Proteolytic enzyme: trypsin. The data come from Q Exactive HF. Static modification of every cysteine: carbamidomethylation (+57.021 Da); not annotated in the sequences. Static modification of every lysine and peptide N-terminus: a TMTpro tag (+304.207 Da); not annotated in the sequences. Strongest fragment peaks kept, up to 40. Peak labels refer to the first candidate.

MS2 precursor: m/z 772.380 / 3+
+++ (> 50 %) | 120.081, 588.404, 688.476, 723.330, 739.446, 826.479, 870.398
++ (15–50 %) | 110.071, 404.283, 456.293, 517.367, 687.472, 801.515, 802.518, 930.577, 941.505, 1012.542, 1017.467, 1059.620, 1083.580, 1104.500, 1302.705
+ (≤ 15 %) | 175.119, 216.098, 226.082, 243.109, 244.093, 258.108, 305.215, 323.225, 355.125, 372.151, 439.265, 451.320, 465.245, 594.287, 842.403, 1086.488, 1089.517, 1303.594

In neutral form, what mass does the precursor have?
2314.118 Da; that is (m/z − 1.00728) times 3.

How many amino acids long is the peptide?
A total of 18 residues.

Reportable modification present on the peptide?
No reportable modification.

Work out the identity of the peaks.
y1 +R = 175.119; y4 +PAL = 456.293; y7 +PSV = 739.446; y8 +S = 826.479; y9 +D = 941.505; y10 +A = 1012.542; y11 +A = 1083.580; b1 +C = 465.245; b2 +E = 594.287; b3 +E = 723.330; b4 +F = 870.398; b5 +F = 1017.467; b6 +S = 1104.500; b8 +QA = 1303.594; y4-NH3 = 439.265; b6-H2O = 1086.488; a4 = 842.403; internal SQ = 216.098; internal AAD = 258.108; F immonium = 120.081; cleaved tag = 305.215

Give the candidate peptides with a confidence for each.
CEEFFSQAADSPSVPALR, 99%

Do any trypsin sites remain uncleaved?
There are none.

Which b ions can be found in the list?
b1, b2, b3, b4, b5, b6 and b8.